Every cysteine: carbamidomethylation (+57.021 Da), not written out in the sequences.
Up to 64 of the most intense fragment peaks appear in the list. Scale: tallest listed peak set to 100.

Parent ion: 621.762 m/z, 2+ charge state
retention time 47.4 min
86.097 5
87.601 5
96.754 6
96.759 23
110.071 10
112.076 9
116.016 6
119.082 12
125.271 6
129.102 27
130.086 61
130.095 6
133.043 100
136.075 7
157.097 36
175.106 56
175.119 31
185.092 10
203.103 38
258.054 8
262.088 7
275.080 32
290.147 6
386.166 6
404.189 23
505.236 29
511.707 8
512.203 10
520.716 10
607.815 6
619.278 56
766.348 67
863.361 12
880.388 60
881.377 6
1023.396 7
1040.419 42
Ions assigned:
ion	m/z
Imm-C(cam)	133.043
y6	766.348
y7	880.388
y5	619.278
a2	175.106
y8	1040.419
b2	203.103
internal-CN	275.080
y1	175.119
y4	505.236
y3	404.189
y7-NH3	863.361
b2-H2O	185.092
y8-NH3²⁺	512.203
y8²⁺	520.716
y8-H2O²⁺	511.707
y8-NH3	1023.396
internal-TC	262.088
y2	290.147
Sequences that fit:
- TTCNFNTNDR (very high)
PTMs: only the fixed ones; Monoisotopic mass: 1241.5095 Da; Cleavages seen: 8 of 9; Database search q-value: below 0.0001; Protein match: Fibrinogen C-terminal domain-containing protein (TRIADDRAFT_61683, B3SBN9); Residues: 116-125; Neutral mass: 1241.509 Da; Residues whose order the peaks leave open: none

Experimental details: Species sampled: Trichoplax sp. H2. Experimental condition: material: whole animals. Enzyme: trypsin. Spectra were acquired by HCD fragmentation; the instrument was Q Exactive.